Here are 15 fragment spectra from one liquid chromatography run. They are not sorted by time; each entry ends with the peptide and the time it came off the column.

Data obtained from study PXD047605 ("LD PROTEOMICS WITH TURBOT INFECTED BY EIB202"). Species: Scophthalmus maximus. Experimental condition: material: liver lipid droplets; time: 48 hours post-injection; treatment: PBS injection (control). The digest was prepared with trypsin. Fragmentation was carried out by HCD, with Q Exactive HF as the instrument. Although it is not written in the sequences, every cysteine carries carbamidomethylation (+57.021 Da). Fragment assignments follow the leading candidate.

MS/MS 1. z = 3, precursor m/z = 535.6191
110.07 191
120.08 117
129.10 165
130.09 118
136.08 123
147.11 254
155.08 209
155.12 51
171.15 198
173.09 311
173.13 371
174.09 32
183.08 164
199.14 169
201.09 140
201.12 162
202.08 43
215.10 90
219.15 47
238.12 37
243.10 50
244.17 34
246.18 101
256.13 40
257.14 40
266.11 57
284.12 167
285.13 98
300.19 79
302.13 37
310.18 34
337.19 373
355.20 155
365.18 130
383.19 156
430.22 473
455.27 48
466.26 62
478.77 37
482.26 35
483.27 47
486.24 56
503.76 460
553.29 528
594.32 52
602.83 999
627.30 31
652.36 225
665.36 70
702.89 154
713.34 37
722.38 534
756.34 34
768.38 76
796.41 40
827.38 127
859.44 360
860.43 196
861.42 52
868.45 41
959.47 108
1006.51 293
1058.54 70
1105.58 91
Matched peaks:
y_1 +K	147.11
y_2 +V	246.18
y_4 +GY	466.26
y_5 +Q	594.32
y_6 +A	665.36
y_7 +G	722.38
y_8 +H	859.44
y_8²⁺	430.22
y_9 +F	1006.51
y_9²⁺	503.76
y_10 +V	1105.58
y_10²⁺	553.29
y_11²⁺ +V	602.83
y_12²⁺ +V	652.36
y_13²⁺ +T	702.89
b_2 +EA	201.09
b_3 +T	302.13
y_1-H2O	129.10
y_1-NH3	130.09
b_2-H2O	183.08
b_3-H2O	284.12
b_4-H2O	383.19
b_5-H2O	482.26
a_2	173.09
int(VV-CO)	171.15
int(TV-CO)	173.13
int(VV)	199.14
int(TV)	201.12
int(FH-CO)	257.14
int(FH)	285.13
int(TVV)	300.19
int(VVFH)	483.27
imm(H)	110.07
imm(F)	120.08
imm(Y)	136.08
Likeliest peptide: EATVVVFHGAQGYVK
Posterior probability: 99%
Recorded at 29.6 min

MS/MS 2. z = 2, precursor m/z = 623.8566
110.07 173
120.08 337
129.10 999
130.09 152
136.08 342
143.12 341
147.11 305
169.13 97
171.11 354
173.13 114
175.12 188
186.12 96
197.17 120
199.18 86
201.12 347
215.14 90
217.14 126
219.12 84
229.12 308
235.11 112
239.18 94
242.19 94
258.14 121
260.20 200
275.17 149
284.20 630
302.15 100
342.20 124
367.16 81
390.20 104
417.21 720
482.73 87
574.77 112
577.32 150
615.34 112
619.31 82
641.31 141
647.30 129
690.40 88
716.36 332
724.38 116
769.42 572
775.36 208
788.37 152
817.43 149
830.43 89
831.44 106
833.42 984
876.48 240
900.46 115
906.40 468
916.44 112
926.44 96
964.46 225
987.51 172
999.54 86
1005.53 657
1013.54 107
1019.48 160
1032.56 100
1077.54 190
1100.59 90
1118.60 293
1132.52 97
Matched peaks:
y_1 +K	147.11
y_2 +L	260.20
y_5 +TSE	577.32
y_6 +L	690.40
y_7 +W	876.48
y_8 +E	1005.53
y_9 +I	1118.60
b_2 +KI	242.19
b_8	987.51
b_9 +L	1100.59
y_1-H2O	129.10
y_1-NH3	130.09
parent-NH3²⁺	615.34
Likeliest peptide: KIEWLTSELK
Posterior probability: 99%
Probably co-isolated: AVLMPM(+15.99)VESVR [z=2] - b_2 171.11, y_1 175.12, b_3 284.20, y_7 833.42, y_8 964.46, y_9 1077.54
Recorded at 37.6 min

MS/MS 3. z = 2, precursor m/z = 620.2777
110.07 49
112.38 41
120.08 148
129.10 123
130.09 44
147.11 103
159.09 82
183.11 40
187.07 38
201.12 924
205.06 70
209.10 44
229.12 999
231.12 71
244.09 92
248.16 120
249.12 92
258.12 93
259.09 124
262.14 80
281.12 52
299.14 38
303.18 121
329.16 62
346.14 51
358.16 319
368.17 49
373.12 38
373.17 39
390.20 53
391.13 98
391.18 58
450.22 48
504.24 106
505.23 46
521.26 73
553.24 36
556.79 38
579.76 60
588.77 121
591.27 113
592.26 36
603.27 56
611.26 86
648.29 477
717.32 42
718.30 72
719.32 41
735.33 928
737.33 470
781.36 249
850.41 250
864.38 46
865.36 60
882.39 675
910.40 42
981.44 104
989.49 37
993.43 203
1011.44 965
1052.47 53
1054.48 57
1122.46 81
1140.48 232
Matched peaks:
y_1 +K	147.11
y_2 +D	262.14
y_3 +Q	390.20
y_4 +N	504.24
y_5 +S	591.27
y_6 +G	648.29
y_7 +S	735.33
y_7²⁺	368.17
y_8 +F	882.39
y_9 +E	1011.44
y_10 +E	1140.48
b_2 +VE	229.12
b_3 +E	358.16
b_4 +F	505.23
b_5 +S	592.26
y_1-H2O	129.10
y_1-NH3	130.09
y_3-NH3	373.17
y_7-H2O	717.32
y_8-H2O	864.38
y_8-NH3	865.36
y_9-H2O	993.43
y_10-H2O	1122.46
b_7-H2O	718.30
a_2	201.12
int(EE)	259.09
imm(F)	120.08
Likeliest peptide: VEEFSGSNQDK
Posterior probability: 99%
Probably co-isolated: ADGM(+15.99)ISEASDTK [z=2] - b_2 187.07, b_3 244.09, y_2 248.16, b_4 391.13, y_4 450.22, y_5 521.26, y_7 737.33, y_8 850.41
Recorded at 6.2 min

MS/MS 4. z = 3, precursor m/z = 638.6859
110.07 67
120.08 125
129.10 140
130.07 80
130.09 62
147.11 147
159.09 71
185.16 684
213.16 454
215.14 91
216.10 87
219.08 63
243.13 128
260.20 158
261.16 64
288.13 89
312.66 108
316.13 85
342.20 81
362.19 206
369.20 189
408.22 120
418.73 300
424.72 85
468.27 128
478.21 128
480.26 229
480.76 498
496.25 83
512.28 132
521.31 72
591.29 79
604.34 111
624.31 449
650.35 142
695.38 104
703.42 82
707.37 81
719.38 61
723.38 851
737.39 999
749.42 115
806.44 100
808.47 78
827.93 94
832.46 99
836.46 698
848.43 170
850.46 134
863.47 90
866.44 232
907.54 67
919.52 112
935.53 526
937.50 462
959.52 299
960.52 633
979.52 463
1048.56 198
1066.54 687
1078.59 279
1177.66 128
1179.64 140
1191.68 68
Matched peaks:
y_1 +K	147.11
y_2 +L	260.20
y_4 +HD	512.28
y_6 +PQ	737.39
y_6²⁺	369.20
y_7 +E	866.44
y_8 +L	979.52
y_9 +V	1078.59
y_10 +L	1191.68
b_4	496.25
b_5 +Q	624.31
b_5²⁺	312.66
b_6 +V	723.38
b_6²⁺	362.19
b_7 +L	836.46
b_7²⁺	418.73
b_8 +V	935.53
b_8²⁺	468.27
b_10 +LE	1177.66
b_14²⁺	827.93
y_1-H2O	129.10
y_1-NH3	130.09
y_6-H2O	719.38
y_7-H2O	848.43
y_7-H2O²⁺	424.72
a_6	695.38
a_7	808.47
a_8	907.54
int(VL-CO)	185.16
int(VL)	213.16
int(LE-CO)	215.14
int(LE)	243.13
int(VLE)	342.20
int(PQHD)	478.21
int(PQHDL)	591.29
imm(H)	110.07
Likeliest peptide: (+42.01)-ARPEQVLVLEPQHDLK
Posterior probability: 99%
Recorded at 41.3 min

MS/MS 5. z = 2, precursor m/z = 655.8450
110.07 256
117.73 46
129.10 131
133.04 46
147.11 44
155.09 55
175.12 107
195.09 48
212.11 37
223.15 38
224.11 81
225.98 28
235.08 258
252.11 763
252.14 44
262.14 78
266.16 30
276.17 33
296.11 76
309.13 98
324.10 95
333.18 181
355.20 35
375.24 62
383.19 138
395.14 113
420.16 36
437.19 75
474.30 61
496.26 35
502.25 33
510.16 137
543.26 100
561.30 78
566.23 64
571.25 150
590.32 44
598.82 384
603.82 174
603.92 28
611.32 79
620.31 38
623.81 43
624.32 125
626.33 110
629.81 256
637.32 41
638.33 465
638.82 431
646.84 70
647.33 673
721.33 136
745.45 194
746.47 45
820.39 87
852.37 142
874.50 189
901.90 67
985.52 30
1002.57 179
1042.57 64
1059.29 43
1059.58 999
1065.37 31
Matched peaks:
y_1 +R	175.12
y_2 +T	276.17
y_3 +V	375.24
y_4 +V	474.30
y_7 +GTI	745.45
y_8 +E	874.50
y_9 +Q	1002.57
y_10 +G	1059.58
y_11²⁺ +H	598.82
b_2 +NH	252.11
b_3 +G	309.13
b_4 +Q	437.19
b_5 +E	566.23
y_9-NH3	985.52
y_10-NH3	1042.57
b_2-NH3	235.08
b_4-NH3	420.16
a_2	224.11
parent-H2O²⁺	646.84
parent-NH3²⁺	647.33
int(HG)	195.09
imm(H)	110.07
Likeliest peptide: NHGQEGTIVVTR
Posterior probability: 99%
Recorded at 7.7 min

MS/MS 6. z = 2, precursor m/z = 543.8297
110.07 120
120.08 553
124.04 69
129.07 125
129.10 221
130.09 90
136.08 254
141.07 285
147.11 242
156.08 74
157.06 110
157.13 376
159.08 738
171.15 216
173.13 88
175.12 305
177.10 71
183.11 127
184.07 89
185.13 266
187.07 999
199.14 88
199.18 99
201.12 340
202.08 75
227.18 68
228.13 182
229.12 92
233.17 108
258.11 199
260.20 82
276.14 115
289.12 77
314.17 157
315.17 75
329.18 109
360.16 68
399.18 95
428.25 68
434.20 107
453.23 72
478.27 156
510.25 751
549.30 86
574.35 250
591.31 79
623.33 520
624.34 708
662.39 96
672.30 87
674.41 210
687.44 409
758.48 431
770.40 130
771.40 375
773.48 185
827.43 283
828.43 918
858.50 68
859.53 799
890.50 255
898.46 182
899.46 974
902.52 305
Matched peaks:
y_1 +K	147.11
y_2 +L	260.20
y_5 +SNI	574.35
y_6 +L	687.44
y_7 +A	758.48
y_8 +T	859.53
b_2 +AG	129.07
b_3 +V	228.13
b_4 +T	329.18
y_1-H2O	129.10
y_1-NH3	130.09
Likeliest peptide: AGVTALSNILK
Posterior probability: 99%
Probably co-isolated: GEAGFIGFMR [z=2] - y_1 175.12, b_2 187.07, b_3 258.11, y_3 453.23, y_4 510.25, y_5 623.33, y_6 770.40, y_7 827.43, y_8 898.46
Recorded at 48.4 min

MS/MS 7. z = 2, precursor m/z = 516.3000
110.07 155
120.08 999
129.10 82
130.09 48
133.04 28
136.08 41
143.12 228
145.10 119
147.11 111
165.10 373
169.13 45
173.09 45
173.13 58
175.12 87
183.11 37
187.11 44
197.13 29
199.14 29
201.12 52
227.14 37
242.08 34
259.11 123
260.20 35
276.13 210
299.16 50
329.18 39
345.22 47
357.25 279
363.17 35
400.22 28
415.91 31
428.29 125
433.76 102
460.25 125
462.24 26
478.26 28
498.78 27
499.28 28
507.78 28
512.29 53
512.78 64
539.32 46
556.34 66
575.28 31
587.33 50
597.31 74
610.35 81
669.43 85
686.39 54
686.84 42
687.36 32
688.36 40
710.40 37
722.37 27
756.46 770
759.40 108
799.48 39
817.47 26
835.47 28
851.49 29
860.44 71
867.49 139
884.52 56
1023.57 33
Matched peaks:
y_1 +K	147.11
y_2 +L	260.20
y_3 +P	357.25
y_4 +A	428.29
y_5 +Q	556.34
y_6 +L	669.43
y_7 +S	756.46
y_8 +Q	884.52
b_2 +FQ	276.13
b_3 +S	363.17
y_1-H2O	129.10
y_1-NH3	130.09
y_5-NH3	539.32
y_8-NH3	867.49
y_8-H2O²⁺	433.76
b_2-NH3	259.11
parent-NH3²⁺	507.78
int(SL-CO)	173.13
int(SL-H2O)	183.11
int(SL)	201.12
int(QSL)	329.18
int(SLQA)	400.22
imm(F)	120.08
Likeliest peptide: FQSLQAPLK
Posterior probability: 99%
Recorded at 27.4 min

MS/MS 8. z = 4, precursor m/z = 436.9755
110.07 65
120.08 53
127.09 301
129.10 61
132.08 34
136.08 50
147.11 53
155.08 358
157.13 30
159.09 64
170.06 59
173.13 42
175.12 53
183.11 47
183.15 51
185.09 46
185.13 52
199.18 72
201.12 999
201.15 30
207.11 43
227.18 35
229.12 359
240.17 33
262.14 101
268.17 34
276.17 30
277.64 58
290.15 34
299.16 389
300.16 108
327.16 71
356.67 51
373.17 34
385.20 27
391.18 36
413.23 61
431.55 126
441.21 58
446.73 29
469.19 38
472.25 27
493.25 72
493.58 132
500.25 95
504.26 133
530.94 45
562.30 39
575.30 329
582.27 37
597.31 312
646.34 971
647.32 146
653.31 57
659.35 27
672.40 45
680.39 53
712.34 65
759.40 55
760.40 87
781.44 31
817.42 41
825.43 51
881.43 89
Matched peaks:
y_1 +R	175.12
y_2 +T	276.17
y_3 +H	413.23
y_3²⁺	207.11
y_4 +S	500.25
y_5 +P	597.31
y_5²⁺	299.16
y_6 +D	712.34
y_6²⁺	356.67
y_7 +L	825.43
y_11²⁺	647.32
y_13³⁺ +PS	493.25
y_14³⁺ +L	530.94
b_2 +GP	155.08
b_3 +L	268.17
y_5-H2O²⁺	290.15
a_2	127.09
a_3	240.17
int(PSHM(+15.99))	469.19
int(PSHM(+15.99)I)	582.27
int(PSHM(+15.99)IA)	653.31
imm(H)	110.07
Likeliest peptide: GPLPSHM(+15.99)IALDPSHTR
Posterior probability: 99%
Probably co-isolated: DLAALEDK [z=2] - y_1 147.11, b_2 229.12, y_2 262.14, b_3 300.16, y_3 391.18, y_4 504.26, y_5 575.30, y_6 646.34
Recorded at 20.1 min

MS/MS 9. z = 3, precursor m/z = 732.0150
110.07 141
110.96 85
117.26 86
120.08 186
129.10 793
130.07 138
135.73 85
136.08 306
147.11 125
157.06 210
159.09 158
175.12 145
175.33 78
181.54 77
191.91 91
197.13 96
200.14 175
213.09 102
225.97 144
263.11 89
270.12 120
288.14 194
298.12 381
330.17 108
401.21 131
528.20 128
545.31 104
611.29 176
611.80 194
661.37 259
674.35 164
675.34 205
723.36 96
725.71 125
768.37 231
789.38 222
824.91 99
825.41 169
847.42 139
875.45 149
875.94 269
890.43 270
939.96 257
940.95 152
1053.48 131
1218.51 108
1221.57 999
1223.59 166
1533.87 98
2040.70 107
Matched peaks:
y_1 +R	175.12
y_4 +ELQ	545.31
y_5 +E	674.35
y_6 +D	789.38
y_7 +T	890.43
y_8 +Y	1053.48
y_10 +PA	1221.57
y_10²⁺	611.29
y_11²⁺ +K	675.34
y_13²⁺ +DA	768.37
y_14²⁺ +L	824.91
y_15²⁺ +T	875.45
y_16²⁺ +E	939.96
b_2-H2O	298.12
b_4-H2O	528.20
a_2	288.14
int(AK)	200.14
int(TLD)	330.17
int(TLDA)	401.21
imm(Y)	136.08
imm(W)	159.09
y_10²⁺ M+1	611.80
y_14²⁺ M+1	825.41
Likeliest peptide: EWETLDAKPAYTDEELQR
Posterior probability: 99%
Recorded at 34.4 min

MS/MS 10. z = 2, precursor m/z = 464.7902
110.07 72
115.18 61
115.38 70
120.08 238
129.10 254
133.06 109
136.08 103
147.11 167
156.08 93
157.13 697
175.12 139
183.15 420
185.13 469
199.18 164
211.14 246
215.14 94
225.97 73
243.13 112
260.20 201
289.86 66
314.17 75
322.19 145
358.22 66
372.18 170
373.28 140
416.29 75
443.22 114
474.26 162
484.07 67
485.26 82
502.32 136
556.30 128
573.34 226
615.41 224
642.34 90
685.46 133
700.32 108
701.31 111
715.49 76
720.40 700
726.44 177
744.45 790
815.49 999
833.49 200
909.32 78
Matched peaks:
y_1 +K	147.11
y_2 +L	260.20
y_3 +L	373.28
y_4 +E	502.32
y_5 +L	615.41
y_6 +E	744.45
y_7 +A	815.49
b_2 +LA	185.13
b_3 +E	314.17
b_5 +LE	556.30
y_1-H2O	129.10
y_6-H2O	726.44
a_2	157.13
int(EL-CO)	215.14
int(EL)	243.13
int(ELE)	372.18
int(AELE)	443.22
int(ELEL)	485.26
Likeliest peptide: LAELELLK
Posterior probability: 99%
Recorded at 45.9 min

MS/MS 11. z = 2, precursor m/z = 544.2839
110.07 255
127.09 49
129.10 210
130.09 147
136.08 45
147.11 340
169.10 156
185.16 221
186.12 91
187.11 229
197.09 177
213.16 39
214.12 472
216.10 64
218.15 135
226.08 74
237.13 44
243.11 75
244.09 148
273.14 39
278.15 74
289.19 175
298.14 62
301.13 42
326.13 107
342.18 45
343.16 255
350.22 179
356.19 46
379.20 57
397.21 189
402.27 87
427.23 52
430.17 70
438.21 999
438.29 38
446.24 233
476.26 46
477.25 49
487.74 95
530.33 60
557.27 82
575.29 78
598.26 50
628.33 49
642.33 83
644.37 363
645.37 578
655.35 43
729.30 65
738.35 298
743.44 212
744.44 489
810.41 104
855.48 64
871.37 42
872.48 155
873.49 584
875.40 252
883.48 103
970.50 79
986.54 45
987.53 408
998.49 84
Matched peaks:
y_1 +K	147.11
y_2 +M	278.15
y_4 +PA	446.24
y_5 +E	575.29
y_6 +Y	738.35
y_7 +H	875.40
y_7²⁺	438.21
y_8²⁺ +V	487.74
b_2 +LV	213.16
b_3 +H	350.22
b_5 +YE	642.33
b_7 +PA	810.41
y_1-H2O	129.10
y_1-NH3	130.09
y_5-H2O	557.27
a_2	185.16
int(EPA)	298.14
int(HYE)	430.17
imm(H)	110.07
imm(Y)	136.08
Likeliest peptide: LVHYEPAMK
Posterior probability: 99%
Probably co-isolated: VNEVNQLAAK [z=2] - b_2 214.12, y_2 218.15, y_3 289.19, b_3 343.16, y_4 402.27, y_5 530.33, y_6 644.37, y_7 743.44, y_8 872.48
Recorded at 10.8 min

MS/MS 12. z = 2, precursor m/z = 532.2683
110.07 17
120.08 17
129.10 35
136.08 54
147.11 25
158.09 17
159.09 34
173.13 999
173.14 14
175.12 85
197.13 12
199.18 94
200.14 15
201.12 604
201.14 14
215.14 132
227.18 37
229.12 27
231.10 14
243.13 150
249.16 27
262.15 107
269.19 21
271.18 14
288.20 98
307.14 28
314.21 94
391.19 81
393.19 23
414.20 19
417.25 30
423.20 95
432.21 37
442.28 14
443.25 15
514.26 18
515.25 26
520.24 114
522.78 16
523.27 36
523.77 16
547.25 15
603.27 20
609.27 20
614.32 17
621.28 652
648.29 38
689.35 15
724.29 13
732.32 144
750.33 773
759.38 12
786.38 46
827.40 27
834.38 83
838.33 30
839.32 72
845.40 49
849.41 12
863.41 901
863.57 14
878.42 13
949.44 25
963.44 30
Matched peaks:
y_1 +R	175.12
y_2 +S	262.15
y_3 +E	391.19
y_4 +E	520.24
y_5 +T	621.28
y_6 +E	750.33
y_7 +L	863.41
y_7²⁺	432.21
b_2 +SL	201.12
b_3 +L	314.21
b_4 +E	443.25
y_1-NH3	158.09
y_5-H2O	603.27
y_6-H2O	732.32
y_7-H2O	845.40
y_7-H2O²⁺	423.20
a_2	173.13
int(LL-CO)	199.18
int(LE-CO)	215.14
int(LL)	227.18
int(ET)	231.10
int(LE)	243.13
Likeliest peptide: SLLETEESR
Posterior probability: 99%
Recorded at 13.8 min

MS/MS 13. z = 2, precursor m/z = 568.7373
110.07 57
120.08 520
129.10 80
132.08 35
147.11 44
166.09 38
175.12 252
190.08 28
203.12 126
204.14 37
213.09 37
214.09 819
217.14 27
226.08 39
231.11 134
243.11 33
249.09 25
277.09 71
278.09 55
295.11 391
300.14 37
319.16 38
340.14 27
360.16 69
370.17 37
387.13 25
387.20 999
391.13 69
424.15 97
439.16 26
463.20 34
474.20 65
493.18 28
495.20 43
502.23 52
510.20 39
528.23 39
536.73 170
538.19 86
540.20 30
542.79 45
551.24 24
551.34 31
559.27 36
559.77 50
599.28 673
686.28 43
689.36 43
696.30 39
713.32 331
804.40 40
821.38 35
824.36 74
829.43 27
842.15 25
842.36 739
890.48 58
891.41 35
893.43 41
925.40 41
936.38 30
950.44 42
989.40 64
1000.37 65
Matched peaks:
y_1 +R	175.12
y_3 +PD	387.20
y_4 +D	502.23
y_5 +P	599.28
y_5²⁺	300.14
y_6 +N	713.32
y_7 +E	842.36
y_8 +M(+15.99)	989.40
y_8²⁺	495.20
b_2 +FM(+15.99)	295.11
b_3 +E	424.15
b_4 +N	538.19
y_3-NH3	370.17
y_6-NH3	696.30
y_7-H2O	824.36
y_8-CH4SO	925.40
b_2-CH4SO	231.11
b_3-CH4SO	360.16
b_4-CH4SO	474.20
b_6-CH4SO	686.28
a_4	510.20
int(PD)	213.09
int(M(+15.99)E-CO)	249.09
int(M(+15.99)E)	277.09
int(M(+15.99)EN)	391.13
imm(F)	120.08
Likeliest peptide: FM(+15.99)ENPDPDR
Posterior probability: 99%
Recorded at 7.1 min

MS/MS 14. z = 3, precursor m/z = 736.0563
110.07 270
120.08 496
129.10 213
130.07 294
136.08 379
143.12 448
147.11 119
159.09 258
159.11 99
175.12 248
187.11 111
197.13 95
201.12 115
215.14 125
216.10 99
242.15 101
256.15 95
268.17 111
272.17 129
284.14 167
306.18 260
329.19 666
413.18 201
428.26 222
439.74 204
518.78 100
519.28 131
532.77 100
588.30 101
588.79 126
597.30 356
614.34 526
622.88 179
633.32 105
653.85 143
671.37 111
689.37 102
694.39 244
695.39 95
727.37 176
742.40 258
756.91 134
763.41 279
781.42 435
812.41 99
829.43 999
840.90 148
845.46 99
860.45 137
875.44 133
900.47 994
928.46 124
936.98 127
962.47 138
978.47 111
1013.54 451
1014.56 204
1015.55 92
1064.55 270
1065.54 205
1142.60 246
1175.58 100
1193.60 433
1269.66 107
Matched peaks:
y_1 +R	175.12
y_2 +P	272.17
y_3 +G	329.19
y_4 +V	428.26
y_5 +W	614.34
y_6 +Q	742.40
y_7 +S	829.43
y_8 +A	900.47
y_9 +I	1013.54
y_10 +E	1142.60
b_2 +LT	215.14
b_6	694.39
b_7 +S	781.42
b_8²⁺ +P	439.74
b_9 +W	1064.55
b_9²⁺	532.77
b_10 +E	1193.60
b_10²⁺	597.30
b_11²⁺ +I	653.85
b_12²⁺ +A	689.37
y_7-NH3	812.41
b_2-H2O	197.13
b_7-H2O	763.41
b_8-H2O	860.45
b_10-H2O	1175.58
b_10-H2O²⁺	588.30
b_10-NH3²⁺	588.79
int(QS)	216.10
int(LQ)	242.15
int(PW-CO)	256.15
int(PW)	284.14
int(PWE)	413.18
imm(H)	110.07
imm(W)	159.09
Likeliest peptide: LTHTLQSPWEIASQWVGPR
Posterior probability: 90%
Recorded at 66.1 min

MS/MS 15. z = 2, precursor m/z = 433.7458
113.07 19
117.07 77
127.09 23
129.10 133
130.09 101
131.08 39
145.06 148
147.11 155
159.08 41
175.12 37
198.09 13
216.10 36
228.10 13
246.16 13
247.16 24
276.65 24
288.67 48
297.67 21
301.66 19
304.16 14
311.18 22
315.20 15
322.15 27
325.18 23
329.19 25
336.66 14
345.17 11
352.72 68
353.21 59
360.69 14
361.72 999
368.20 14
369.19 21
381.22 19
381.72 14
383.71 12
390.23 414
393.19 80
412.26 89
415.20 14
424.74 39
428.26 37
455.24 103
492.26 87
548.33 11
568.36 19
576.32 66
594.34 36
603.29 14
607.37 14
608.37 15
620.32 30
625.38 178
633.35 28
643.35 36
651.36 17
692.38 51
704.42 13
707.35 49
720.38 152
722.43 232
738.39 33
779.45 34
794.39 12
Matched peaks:
y_1 +K	147.11
y_3 +PA	315.20
y_4 +P	412.26
y_5 +R	568.36
y_6 +G	625.38
y_7 +P	722.43
y_7²⁺	361.72
y_8 +G	779.45
y_8²⁺	390.23
b_2 +SG	145.06
b_5 +PGR	455.24
b_6²⁺ +P	276.65
b_7²⁺ +P	325.18
b_8 +A	720.38
b_8²⁺	360.69
y_1-H2O	129.10
y_1-NH3	130.09
y_7-NH3²⁺	353.21
y_8-NH3²⁺	381.72
a_2	117.07
a_8	692.38
parent-H2O²⁺	424.74
int(PGR)	311.18
int(GPGR)	368.20
int(PGRPPA)	576.32
Likeliest peptide: SGPGRPPAK
Posterior probability: 99%
Recorded at 2.9 min